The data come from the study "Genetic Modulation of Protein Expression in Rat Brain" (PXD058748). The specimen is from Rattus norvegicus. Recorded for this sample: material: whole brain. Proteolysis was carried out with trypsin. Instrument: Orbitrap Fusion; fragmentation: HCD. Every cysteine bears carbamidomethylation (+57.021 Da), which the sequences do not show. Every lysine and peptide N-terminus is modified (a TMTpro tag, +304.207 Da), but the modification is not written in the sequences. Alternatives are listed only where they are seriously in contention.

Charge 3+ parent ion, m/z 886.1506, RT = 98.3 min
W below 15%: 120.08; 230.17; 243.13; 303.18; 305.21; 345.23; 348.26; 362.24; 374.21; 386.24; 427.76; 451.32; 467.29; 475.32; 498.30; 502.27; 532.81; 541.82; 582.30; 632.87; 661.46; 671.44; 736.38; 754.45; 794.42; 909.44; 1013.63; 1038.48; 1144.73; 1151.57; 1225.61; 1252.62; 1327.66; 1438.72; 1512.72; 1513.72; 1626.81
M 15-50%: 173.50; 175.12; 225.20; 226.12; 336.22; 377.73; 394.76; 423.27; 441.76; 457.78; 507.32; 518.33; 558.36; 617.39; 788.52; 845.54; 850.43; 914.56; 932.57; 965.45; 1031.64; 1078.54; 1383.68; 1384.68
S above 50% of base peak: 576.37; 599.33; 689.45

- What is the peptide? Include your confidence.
  GLTIVGSVLEGTFLDNHPQAQR
Chance of being right: 99%
Alternatives: none close

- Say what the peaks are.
  m/z 120.08: imm F
m/z 175.12: y1
m/z 226.12: PQ internal
m/z 243.13: LE internal
m/z 303.18: y2
m/z 305.21: intact tag
m/z 362.24: b1
m/z 374.21: y3
m/z 475.32: b2
m/z 502.27: y4
m/z 558.36: b3-H2O
m/z 576.37: b3
m/z 582.30: y5-NH3
m/z 599.33: y5
m/z 661.46: a4
m/z 671.44: b4-H2O
m/z 689.45: b4
m/z 736.38: y6
m/z 788.52: b5
m/z 845.54: b6
m/z 850.43: y7
m/z 914.56: b7-H2O
m/z 932.57: b7
m/z 965.45: y8
m/z 1013.63: b8-H2O
m/z 1031.64: b8
m/z 1078.54: y9
m/z 1144.73: b9
m/z 1225.61: y10
m/z 1383.68: y12
m/z 1384.68: y12 iso1
m/z 1512.72: y13
m/z 1513.72: y13 iso1

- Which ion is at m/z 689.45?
  What appears at m/z 689.45 is b4, namely the first 4 residues (GLTI), charge 1+.

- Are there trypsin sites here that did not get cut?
  Zero missed sites.

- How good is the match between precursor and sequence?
  Calculation gives m/z 886.1508, hence an error of -0.2 ppm.

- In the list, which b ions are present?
  b1, b2, b3, b4, b5, b6, b7, b8 and b9.